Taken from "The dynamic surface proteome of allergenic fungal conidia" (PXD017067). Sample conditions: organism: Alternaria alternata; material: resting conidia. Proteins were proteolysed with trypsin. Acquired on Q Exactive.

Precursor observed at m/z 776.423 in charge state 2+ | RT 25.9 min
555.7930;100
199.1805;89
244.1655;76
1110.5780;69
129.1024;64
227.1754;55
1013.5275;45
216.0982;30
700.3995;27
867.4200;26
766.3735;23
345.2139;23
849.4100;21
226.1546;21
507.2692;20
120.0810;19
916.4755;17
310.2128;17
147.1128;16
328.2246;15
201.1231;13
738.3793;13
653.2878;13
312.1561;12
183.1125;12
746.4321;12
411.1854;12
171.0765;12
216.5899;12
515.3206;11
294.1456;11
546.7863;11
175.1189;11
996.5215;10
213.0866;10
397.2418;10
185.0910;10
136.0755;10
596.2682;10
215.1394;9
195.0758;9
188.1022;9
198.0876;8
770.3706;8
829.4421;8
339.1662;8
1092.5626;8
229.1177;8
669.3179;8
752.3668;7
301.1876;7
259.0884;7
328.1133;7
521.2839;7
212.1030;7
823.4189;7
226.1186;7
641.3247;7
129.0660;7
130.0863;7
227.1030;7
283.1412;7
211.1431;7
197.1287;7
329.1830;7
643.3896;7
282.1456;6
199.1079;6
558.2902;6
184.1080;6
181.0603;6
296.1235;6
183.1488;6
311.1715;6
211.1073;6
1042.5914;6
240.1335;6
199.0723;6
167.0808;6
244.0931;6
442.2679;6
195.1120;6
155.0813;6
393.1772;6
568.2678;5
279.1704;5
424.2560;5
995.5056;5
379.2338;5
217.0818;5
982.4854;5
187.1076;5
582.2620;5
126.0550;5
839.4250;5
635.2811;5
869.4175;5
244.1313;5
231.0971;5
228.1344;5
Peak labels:
y1	147.1128
y2	244.1655
y3	345.2139
y5	515.3206
y8	700.3995
y9	829.4421
y10	916.4755
y11	1013.5275
y11++	507.2692
y12	1110.5780
y12++	555.7930
b2	227.1754
b3	328.2246
b4	442.2679
y1-H2O	129.1024
y1-NH3	130.0863
y2-H2O	226.1546
y12-H2O	1092.5626
y12-H2O++	546.7863
b3-H2O	310.2128
b4-H2O	424.2560
a2	199.1805
GA internal	129.0660
PS-H2O internal	167.0808
NP-CO internal	184.1080
PS internal	185.0910
TN-CO internal	188.1022
PP internal	195.1120
IT-H2O internal	197.1287
TN-H2O internal	198.0876
SE-H2O internal	199.0723
TP internal	199.1079
NP internal	212.1030
IT internal	215.1394
TN internal	216.0982
SE internal	217.0818
EGG internal	244.0931
PPS internal	282.1456
ITN-H2O internal	311.1715
ITN internal	329.1830
PPSE internal	411.1854
Ranking:
  LITNPPSEGGAGITPK | 99%
Theoretical neutral mass: 1550.8304 Da | Share of listed intensity explained: 63% | Cleavages seen: 11 of 15 | Observed mass: 1550.831 Da | Peptide ends: one end was not made by the enzyme | Order not fixed by the main ion series: G9-A11, G12-I13